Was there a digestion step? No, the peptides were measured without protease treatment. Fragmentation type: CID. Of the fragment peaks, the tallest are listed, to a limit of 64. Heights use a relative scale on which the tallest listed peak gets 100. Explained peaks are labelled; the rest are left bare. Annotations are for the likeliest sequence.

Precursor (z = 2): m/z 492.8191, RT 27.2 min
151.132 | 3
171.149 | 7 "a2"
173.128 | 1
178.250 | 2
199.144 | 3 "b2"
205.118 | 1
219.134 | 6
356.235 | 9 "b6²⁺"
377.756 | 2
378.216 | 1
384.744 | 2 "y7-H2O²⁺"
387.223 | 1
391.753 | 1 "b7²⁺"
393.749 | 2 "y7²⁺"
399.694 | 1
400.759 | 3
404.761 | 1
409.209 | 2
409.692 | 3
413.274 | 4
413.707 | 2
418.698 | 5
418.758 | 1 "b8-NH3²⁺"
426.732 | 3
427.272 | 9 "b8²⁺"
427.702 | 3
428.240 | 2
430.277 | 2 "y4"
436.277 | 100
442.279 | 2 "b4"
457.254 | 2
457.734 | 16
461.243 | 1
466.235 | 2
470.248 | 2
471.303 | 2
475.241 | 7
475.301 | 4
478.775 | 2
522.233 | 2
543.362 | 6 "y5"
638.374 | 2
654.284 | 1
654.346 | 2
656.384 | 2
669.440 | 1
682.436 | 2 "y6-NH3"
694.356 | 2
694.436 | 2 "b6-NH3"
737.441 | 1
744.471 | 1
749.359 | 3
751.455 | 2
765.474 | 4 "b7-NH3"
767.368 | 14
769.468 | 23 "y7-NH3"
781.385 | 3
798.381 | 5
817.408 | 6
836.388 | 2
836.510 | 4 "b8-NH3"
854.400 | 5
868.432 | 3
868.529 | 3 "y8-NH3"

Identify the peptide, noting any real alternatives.
VVSRIRAAL (secure)

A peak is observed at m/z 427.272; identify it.
The peak at m/z 427.272 comes from b8²⁺, that is, the first 8 residues (VVSRIRAA), charge 2+.

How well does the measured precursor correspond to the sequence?
That is an error of -0.4 ppm, since the calculated m/z is 492.8193.

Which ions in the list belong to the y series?
y4, y5 and y7.

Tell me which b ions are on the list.
b2, b4, b6, b7 and b8.